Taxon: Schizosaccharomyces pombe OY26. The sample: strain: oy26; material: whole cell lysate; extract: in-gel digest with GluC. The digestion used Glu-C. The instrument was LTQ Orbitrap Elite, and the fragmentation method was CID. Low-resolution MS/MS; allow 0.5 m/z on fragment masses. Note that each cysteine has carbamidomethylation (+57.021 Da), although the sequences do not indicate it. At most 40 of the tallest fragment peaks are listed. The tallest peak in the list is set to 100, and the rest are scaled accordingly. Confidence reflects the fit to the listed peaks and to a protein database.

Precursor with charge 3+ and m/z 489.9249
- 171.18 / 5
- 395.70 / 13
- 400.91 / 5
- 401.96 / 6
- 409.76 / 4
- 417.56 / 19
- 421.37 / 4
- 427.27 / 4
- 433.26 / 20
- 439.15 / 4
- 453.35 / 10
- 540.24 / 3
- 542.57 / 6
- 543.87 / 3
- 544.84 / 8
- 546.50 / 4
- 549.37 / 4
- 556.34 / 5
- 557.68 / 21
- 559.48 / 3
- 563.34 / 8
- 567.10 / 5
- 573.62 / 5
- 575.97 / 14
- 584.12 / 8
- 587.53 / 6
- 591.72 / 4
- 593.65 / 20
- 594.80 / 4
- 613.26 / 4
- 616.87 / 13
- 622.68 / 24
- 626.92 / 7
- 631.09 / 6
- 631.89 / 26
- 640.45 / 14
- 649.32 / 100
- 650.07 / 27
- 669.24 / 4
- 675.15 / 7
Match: AVFARCLSSLKSE (confidence 0.99)
Molecular formula: C63H106N18O20S
Calculated monoisotopic mass: 1466.7551 Da
Matched intensity: 35%
Backbone bonds with an ion: 5 of 12
Taxon: Schizosaccharomyces pombe
Peak assignments: b(7)++ at 409.76, y(11)+++ at 433.26, b(8)++ or y(8)-H2O++ at 453.35, y(9)++ at 540.24, y(5) at 563.34, y(10)++ at 575.97, y(11)++ at 649.32